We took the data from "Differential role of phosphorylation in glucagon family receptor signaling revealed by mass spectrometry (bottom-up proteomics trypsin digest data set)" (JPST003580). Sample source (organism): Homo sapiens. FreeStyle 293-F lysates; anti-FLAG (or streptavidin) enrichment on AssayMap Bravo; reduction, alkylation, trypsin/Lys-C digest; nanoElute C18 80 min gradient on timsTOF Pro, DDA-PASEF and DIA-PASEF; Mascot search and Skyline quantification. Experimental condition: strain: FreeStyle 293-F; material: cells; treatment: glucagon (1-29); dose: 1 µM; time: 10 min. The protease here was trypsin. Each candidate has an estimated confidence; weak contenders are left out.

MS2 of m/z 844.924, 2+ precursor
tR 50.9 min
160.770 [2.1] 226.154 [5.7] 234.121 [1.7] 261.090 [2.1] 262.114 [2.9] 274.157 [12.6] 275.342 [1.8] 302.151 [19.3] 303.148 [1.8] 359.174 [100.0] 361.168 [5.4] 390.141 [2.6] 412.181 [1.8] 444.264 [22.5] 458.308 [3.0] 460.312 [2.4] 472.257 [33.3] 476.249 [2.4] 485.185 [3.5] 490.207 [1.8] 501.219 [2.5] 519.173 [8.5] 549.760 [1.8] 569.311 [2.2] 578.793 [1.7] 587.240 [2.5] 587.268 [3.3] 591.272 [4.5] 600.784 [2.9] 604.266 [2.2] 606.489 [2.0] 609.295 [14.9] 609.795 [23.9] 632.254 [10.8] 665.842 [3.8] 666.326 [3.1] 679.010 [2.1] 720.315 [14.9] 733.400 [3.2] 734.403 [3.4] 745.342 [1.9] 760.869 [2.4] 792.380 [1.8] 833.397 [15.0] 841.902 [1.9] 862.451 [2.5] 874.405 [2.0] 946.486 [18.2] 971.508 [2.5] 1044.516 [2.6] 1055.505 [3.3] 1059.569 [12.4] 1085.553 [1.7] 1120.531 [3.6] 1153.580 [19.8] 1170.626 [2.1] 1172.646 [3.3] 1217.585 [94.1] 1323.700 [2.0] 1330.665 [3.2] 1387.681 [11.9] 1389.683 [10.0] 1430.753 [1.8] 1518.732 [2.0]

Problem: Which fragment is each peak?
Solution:
m/z 458.308: y_4
m/z 733.400: y_6
m/z 862.451: y_7
m/z 1120.531: y_9
m/z 1217.585: y_10
m/z 609.295: y_10(2+)
m/z 1330.665: y_11
m/z 665.842: y_11(2+)
m/z 1387.681: y_12
m/z 1518.732: y_13
m/z 302.151: b_2
m/z 359.174: b_3
m/z 472.257: b_4
m/z 569.311: b_5
m/z 1153.580: y_10-CH4SO
m/z 600.784: y_10-NH3(2+)
m/z 274.157: a_2
m/z 444.264: a_4
m/z 485.185: int PEEE

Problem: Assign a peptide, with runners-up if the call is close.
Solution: [Carbamidomethyl]-IMGIPEEEQM[Oxidation]GLLR - 0.90